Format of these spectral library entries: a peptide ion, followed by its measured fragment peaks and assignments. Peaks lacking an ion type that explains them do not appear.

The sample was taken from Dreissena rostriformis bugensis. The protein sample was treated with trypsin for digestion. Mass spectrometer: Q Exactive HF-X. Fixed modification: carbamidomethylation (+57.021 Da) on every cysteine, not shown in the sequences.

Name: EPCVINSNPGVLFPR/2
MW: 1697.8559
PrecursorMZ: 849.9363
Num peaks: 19
120.081 34 F immonium
133.043 17 C(cam) immonium
175.119 16 y1
209.092 8 b2-H2O
272.172 38 y2
369.123 100 b3-H2O
387.133 10 b3
419.242 24 y3
468.189 45 b4-H2O
486.203 7 b4
532.319 13 y4
581.274 16 b5-H2O
785.467 67 y7
899.508 17 y8
986.534 28 y9
1083.548 12 y10-NH3
1100.583 76 y10
1213.662 64 y11
1312.720 10 y12
Confidence in the match: confident